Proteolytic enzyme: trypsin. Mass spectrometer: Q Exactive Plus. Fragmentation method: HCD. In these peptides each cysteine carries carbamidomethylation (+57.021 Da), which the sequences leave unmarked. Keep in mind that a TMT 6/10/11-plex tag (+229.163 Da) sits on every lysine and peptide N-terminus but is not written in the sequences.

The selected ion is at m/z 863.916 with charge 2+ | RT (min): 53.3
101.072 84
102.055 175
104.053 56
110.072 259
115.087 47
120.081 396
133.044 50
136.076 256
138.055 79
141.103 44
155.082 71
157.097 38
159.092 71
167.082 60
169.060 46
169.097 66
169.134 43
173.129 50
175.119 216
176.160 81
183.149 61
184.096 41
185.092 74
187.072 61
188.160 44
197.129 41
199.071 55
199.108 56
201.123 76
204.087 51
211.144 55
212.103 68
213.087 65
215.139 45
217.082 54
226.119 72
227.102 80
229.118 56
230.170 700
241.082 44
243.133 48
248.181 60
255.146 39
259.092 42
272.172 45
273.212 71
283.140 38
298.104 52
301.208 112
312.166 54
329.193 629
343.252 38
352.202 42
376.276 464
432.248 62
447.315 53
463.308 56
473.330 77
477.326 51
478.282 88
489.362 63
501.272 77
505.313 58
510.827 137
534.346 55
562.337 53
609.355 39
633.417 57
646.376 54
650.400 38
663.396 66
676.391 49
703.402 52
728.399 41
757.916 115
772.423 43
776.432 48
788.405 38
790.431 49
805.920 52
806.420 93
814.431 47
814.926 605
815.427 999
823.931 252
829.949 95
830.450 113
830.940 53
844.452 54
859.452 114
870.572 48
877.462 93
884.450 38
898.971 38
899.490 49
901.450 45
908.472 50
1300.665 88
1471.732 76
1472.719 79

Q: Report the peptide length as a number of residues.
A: The peptide has 13 residues.

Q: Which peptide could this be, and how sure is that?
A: AMS(ph)LNMLNVDGPR
P(correct): 99%

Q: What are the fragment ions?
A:
mz,ion
104.05,imm M
175.12,y1+
230.17,cleaved tag
255.15,y2-NH3+
272.17,y2+
273.21,a1+
301.21,b1+
312.17,y3-NH3+
329.19,y3+
432.25,b2+
501.27,b3-H3PO4+
728.40,b5-H3PO4+
814.93,parent-H3PO4++
815.43,parent-H3PO4++ 13C
901.45,y8+
1300.67,b10-H3PO4+

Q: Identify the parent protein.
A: Kinesin light chain 3 (Klc3, Q91W40), residues 465 to 477.

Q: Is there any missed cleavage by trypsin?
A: It has none.

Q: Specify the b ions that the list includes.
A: b1 and b2.

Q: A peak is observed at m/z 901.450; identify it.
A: Identity of m/z 901.450: y8+ - the last 8 residues (MLNVDGPR), charge 1+.